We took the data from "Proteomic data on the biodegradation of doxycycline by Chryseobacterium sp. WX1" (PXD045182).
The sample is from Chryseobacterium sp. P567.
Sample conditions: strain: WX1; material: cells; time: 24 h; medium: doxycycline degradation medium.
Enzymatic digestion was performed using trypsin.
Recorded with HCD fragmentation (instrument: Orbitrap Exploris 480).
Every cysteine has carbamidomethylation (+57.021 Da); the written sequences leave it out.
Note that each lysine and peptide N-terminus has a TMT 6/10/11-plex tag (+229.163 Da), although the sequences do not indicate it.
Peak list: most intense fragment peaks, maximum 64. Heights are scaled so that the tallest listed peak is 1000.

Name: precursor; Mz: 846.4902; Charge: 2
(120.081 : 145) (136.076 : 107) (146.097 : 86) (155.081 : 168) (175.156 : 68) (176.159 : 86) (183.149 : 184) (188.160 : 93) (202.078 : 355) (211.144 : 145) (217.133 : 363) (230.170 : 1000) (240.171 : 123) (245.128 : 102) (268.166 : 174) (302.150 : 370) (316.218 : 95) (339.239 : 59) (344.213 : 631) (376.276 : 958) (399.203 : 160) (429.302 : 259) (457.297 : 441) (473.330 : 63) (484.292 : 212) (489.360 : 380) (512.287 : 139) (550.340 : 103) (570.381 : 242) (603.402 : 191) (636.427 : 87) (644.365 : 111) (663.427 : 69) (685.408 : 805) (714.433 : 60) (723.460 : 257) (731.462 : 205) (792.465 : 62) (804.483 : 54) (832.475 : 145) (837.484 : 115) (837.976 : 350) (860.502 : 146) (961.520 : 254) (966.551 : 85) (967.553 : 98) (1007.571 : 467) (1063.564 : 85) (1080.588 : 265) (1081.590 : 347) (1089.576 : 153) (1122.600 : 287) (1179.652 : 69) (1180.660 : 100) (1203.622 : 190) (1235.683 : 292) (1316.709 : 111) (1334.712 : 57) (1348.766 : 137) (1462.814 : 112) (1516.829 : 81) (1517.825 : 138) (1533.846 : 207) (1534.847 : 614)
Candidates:
1) NILDFEQNLK 0.99
Modifications: only the fixed ones
Chemical formula: C71[13C]8H128N16[15N]2O22
Calculated monoisotopic mass: 1690.9660 Da
Error: -0.1 ppm
Backbone bonds with an ion: 9 of 9
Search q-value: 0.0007
Protein match: TolC family protein (EU348_02265, A0A411DI96)
Precursor neutral mass: 1690.966 Da
Residues whose order the peaks leave open: none
Fragment annotation: 230.170 (whole tag); 376.276 (y1); 685.408 (b4); 344.213 (b1); 1007.571 (y6); 457.297 (b2); 489.360 (y2); 837.976 (parent-NH3++); 1235.683 (y8); 1122.600 (y7); 429.302 (a2); 961.520 (b6); 570.381 (b3); 731.462 (y4); 603.402 (y3); 1203.622 (b8); 1089.576 (b7); 860.502 (y5); 120.081 (F immonium); 832.475 (b5); 1348.766 (y9); 837.484 (parent-H2O++); 1316.709 (b9); 316.218 (a1); 714.433 (y4-NH3); 804.483 (a5)